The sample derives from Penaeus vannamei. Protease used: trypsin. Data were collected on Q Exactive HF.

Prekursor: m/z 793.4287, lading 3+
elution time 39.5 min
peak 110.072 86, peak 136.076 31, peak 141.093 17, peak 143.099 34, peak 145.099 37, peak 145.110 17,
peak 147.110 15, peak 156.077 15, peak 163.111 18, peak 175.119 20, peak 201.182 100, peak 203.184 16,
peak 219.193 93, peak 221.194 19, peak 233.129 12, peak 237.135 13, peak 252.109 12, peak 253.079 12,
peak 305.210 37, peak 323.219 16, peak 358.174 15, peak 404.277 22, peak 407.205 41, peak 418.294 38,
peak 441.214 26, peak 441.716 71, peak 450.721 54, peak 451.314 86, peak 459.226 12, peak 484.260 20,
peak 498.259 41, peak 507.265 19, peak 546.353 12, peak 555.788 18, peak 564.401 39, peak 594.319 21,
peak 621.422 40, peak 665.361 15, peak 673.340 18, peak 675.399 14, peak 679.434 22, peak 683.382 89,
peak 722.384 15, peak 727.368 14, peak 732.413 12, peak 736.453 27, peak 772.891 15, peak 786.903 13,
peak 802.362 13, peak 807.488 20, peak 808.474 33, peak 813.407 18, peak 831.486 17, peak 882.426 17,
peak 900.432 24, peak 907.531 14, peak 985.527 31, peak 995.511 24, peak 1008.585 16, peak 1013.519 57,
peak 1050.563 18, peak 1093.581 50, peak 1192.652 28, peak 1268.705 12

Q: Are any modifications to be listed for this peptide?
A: Yes. To be listed: an iTRAQ 8-plex tag on the N-terminus and an iTRAQ 8-plex tag on K16.

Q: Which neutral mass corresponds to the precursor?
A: Multiplying (m/z − 1.00728) by 3 gives a neutral mass of 2377.264 Da.

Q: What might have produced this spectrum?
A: [+304.2054]-IQEGVFDVHNEANGIK[+304.2054] (90%)

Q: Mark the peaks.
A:
ion	m/z
y1	451.314
y2	564.401
y3	621.422
b1	418.294
b2	546.353
b3	675.399
b4	732.413
b5	831.486
b7	1093.581
b8	1192.652
b9++	665.361
b10++	722.384
b11++	786.903
y9-NH3	1268.705
b12-H2O++	813.407
imm. H	110.072
whole tag	305.210

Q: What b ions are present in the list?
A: b1, b2, b3, b4, b5, b7, b8, b9, b10 and b11.

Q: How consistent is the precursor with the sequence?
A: The theoretical value, m/z 793.4357, yields a relative error of -8.8 ppm.

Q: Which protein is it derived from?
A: Ras-related protein Rab-2A (C7M84_021806, A0A3R7LR38), residues 125 to 140.